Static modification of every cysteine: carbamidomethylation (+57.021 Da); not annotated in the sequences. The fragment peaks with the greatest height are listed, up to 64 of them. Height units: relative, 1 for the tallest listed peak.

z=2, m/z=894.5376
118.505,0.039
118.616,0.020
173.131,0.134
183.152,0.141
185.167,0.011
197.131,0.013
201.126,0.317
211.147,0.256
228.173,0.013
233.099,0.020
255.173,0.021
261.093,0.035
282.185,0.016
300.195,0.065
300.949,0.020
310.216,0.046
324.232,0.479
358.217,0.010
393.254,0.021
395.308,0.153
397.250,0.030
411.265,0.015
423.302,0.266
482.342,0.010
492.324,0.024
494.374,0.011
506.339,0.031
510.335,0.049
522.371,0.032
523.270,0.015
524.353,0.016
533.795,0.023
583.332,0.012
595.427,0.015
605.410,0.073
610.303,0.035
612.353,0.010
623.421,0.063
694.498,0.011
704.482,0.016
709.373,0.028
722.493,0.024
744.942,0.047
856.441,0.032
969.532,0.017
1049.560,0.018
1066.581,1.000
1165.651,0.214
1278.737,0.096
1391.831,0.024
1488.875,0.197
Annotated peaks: 173.131 is a2; 183.152 is int(PL-CO); 197.131 is int(VP); 201.126 is b2; 211.147 is int(PL); 282.185 is b3-H2O; 300.195 is b3; 310.216 is int(IVP); 324.232 is int(PLL); 358.217 is int(PLF); 397.250 is b4; 423.302 is int(IVPL); 482.342 is a5; 492.324 is b5-H2O; 510.335 is b5; 523.270 is y4; 533.795 is y9^2; 583.332 is y10^2; 595.427 is a6; 605.410 is b6-H2O; 610.303 is y5; 623.421 is b6; 694.498 is a7; 704.482 is b7-H2O; 709.373 is y6; 722.493 is b7; 744.942 is y13^2; 856.441 is y7; 969.532 is y8; 1049.560 is y9-NH3; 1066.581 is y9; 1165.651 is y10; 1278.737 is y11; 1391.831 is y12; 1488.875 is y13
Assignment: SIVPLLVPLFVSSFNR
Estimated confidence: 0.99
PTMs: none
Molecular formula: C86H138N20O21
Calculated mass: 1787.0345 Da
Precursor error: +14.6 ppm
Explained intensity: 89%
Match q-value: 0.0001
Residues the ladder does not order: S1-I2, S13-R16

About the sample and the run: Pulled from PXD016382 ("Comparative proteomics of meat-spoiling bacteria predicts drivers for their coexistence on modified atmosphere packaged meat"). Digestion enzyme: trypsin. Fragmentation: HCD; instrument: Q Exactive HF-X.